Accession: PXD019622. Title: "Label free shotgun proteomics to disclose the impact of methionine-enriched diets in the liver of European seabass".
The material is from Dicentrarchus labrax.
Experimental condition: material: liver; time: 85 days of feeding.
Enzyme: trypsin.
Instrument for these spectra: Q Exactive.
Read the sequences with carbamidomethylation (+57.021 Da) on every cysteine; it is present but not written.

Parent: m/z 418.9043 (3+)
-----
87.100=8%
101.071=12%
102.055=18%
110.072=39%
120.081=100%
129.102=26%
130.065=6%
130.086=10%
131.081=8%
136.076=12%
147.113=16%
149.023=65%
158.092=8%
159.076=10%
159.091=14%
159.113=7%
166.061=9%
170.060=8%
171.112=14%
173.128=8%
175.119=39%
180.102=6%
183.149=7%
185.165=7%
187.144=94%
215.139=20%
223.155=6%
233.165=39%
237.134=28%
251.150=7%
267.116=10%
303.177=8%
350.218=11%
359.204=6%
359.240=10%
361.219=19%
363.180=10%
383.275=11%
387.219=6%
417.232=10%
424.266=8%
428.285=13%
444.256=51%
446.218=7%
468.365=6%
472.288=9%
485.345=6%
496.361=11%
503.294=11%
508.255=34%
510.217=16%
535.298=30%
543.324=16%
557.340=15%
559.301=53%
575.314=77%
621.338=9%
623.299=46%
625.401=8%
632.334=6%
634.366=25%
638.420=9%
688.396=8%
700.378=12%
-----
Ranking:
  VHIGQVIM(ox)SVR (99%)
Calculated mass: 1253.6914 Da | Bonds covered: 7 of 10 | Species: Dicentrarchus labrax | Measured neutral mass: 1253.691 Da | Stretches of unproven order: V1-H2, G4-Q5, S9-V10
Fragment annotation:
mz,ion
101.071,imm Q
110.072,imm H
158.092,y(1)-17
175.119,y(1)
237.134,b(2)
350.218,b(3)
361.219,y(3)
444.256,y(4)-64
508.255,y(4)
535.298,b(5)
557.340,y(5)-64
621.338,y(5)
634.366,b(6)